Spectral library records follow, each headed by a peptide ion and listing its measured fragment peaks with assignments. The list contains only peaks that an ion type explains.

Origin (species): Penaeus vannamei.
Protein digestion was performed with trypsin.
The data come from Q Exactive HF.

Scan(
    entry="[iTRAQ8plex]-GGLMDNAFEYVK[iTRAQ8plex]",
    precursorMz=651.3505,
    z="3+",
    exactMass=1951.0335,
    data=[(102.055, 8, "E immonium"), (104.053, 9, "M immonium"), (136.076, 45, "Y immonium"), (230.076, 8, "DN internal"), (249.124, 8, "FE-CO internal"), (277.118, 17, "FE internal"), (362.230, 6, "b1+"), (451.315, 100, "y1+"), (504.342, 6, "a3+"), (532.336, 31, "b3+"), (550.384, 37, "y2+"), (663.372, 18, "b4+"), (713.447, 29, "y3+"), (778.404, 23, "b5+"), (842.490, 11, "y4+"), (892.446, 27, "b6+"), (935.488, 6, "a7+"), (963.484, 42, "b7+"), (1110.553, 6, "b8+"), (1239.590, 12, "b9+")]
)
Est. probability: 99%

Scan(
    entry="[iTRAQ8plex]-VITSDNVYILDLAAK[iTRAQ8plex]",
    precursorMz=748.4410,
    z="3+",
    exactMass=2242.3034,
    data=[(136.075, 100, "Y immonium"), (229.118, 9, "LD internal"), (249.159, 13, "YI-CO internal"), (277.154, 11, "YI internal"), (342.201, 12, "ILD internal"), (404.277, 27, "b1+"), (451.315, 53, "y1+"), (505.262, 8, "YILD internal"), (517.364, 19, "b2+"), (522.352, 63, "y2+"), (593.389, 48, "y3+"), (618.414, 8, "b3+"), (706.474, 17, "y4+"), (820.471, 11, "b5+"), (821.497, 25, "y5+"), (934.510, 52, "b6+"), (1033.580, 78, "b7+"), (1196.642, 44, "b8+"), (1309.725, 7, "b9+")]
)
Est. probability: 99%

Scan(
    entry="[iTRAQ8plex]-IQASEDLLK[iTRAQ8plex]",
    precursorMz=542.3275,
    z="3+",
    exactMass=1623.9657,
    data=[(102.055, 8, "E immonium"), (332.107, 7, "SED internal"), (418.294, 35, "b1+"), (451.314, 100, "y1+"), (546.352, 22, "b2+"), (564.398, 36, "y2+"), (617.393, 13, "b3+"), (948.490, 42, "b6+"), (1061.575, 7, "b7+")]
)
Est. probability: 99%